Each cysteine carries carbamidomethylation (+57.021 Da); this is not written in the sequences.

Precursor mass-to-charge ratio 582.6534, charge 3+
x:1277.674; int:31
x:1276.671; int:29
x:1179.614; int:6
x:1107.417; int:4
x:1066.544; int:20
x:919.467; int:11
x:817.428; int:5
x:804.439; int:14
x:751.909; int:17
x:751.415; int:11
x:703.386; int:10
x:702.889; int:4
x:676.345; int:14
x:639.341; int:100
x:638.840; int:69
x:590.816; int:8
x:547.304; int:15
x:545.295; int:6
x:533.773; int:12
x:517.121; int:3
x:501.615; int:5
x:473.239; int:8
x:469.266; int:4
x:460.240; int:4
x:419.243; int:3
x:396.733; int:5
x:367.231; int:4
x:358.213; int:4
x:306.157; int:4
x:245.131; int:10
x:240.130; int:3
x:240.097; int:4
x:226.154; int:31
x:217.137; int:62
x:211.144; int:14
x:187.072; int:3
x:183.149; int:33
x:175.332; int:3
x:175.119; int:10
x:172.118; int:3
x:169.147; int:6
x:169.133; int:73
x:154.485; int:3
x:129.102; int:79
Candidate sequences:
* IMPKPIFDKEQLMR | 0.99
Chemical formula: C79H132N20O20S2; Precursor error: +0.9 ppm; Explained intensity: 57%; Backbone bonds with an ion: 12 of 13; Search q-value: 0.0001; Measured neutral mass: 1744.938 Da; Residues the ladder does not order: I1-M2
Annotation:
- y1, 175.119
- y2, 306.157
- y3, 419.243
- y4, 547.304
- y5, 676.345
- y6, 804.439
- y7, 919.467
- y7^2+, 460.240
- y8, 1066.544
- y8^2+, 533.773
- y9, 1179.614
- y10, 1276.671
- y10^2+, 638.840
- y11^2+, 702.889
- y12^2+, 751.415
- b2, 245.131
- a2, 217.137
- internal PIF, 358.213
- internal PIFD, 473.239
- y10^2+ 13C, 639.341
- y10 13C, 1277.674

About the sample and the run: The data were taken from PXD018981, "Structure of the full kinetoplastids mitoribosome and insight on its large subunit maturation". The study's record names Leishmania tarentolae and Trypanosoma cruzi cruzi. Peptides were generated by digestion with trypsin. These spectra were measured on Q Exactive.